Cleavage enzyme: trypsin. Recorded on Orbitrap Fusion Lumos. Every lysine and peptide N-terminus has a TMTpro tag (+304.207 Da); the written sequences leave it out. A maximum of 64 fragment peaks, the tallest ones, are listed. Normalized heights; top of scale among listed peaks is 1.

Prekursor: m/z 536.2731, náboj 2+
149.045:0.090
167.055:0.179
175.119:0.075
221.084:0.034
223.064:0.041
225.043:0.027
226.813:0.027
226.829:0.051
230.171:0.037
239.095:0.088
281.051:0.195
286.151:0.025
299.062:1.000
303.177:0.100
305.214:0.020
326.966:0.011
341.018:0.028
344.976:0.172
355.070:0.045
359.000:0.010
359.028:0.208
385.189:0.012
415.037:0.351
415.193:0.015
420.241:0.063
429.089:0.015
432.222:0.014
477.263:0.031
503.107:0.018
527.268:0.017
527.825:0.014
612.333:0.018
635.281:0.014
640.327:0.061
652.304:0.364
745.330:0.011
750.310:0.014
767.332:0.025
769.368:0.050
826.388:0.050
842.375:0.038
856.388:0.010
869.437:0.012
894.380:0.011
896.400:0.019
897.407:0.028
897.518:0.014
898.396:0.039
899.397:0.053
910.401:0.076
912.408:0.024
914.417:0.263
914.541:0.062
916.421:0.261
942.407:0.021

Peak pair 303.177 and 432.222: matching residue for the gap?
Gap of 129.045 observed, consistent with residue mass 129.043 for glutamate (E).

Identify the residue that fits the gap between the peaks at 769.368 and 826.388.
Spacing 57.020 -> glycine (G), residue mass 57.021.

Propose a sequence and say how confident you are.
N[Deamidated]GYEGAR (prob. 99%)

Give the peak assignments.
652.304 → y6
303.177 → y3
175.119 → y1
420.241 → b1
640.327 → b3
826.388 → b5
769.368 → b4
477.263 → b2
286.151 → y3-NH3
305.214 → intact tag
612.333 → a3
527.268 → p-H2O²⁺
415.193 → y4-NH3
635.281 → y6-NH3
432.222 → y4

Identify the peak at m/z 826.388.
The ion observed at m/z 826.388 is b5. It represents the first 5 residues (NGYEG), charge 1+.